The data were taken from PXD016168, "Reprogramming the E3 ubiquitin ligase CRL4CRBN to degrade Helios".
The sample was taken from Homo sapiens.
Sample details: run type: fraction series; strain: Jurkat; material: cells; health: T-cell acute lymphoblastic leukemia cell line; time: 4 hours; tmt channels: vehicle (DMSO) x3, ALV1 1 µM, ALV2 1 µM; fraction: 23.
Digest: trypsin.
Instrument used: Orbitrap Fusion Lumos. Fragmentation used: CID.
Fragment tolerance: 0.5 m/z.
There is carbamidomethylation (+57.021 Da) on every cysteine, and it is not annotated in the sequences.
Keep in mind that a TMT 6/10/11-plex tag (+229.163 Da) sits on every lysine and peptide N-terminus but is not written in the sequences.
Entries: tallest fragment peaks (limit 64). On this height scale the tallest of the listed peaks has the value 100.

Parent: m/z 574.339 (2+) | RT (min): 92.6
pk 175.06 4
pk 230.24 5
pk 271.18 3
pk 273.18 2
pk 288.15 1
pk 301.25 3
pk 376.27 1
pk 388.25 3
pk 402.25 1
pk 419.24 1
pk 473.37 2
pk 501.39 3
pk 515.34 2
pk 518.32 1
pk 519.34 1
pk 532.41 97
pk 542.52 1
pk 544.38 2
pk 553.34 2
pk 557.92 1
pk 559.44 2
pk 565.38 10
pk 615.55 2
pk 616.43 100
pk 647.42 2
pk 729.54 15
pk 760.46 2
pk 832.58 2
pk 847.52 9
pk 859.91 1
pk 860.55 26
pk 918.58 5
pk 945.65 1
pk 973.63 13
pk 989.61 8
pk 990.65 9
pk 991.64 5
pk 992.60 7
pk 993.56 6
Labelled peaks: y1 175.06, y2-NH3 271.18, b1 301.25, b2 388.25, a3 473.37, b3 501.39, y4 532.41, prec-H2O++ 565.38, b4 616.43, y5 647.42, b5 729.54, y6 760.46, y7 847.52, b6 860.55, b7 973.63
Sequences that fit:
- ASLDLMIR: 99%
Modified residues: only the fixed ones | Share of listed intensity explained: 81% | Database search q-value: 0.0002 | Organism: Homo sapiens | Observed mass: 1146.663 Da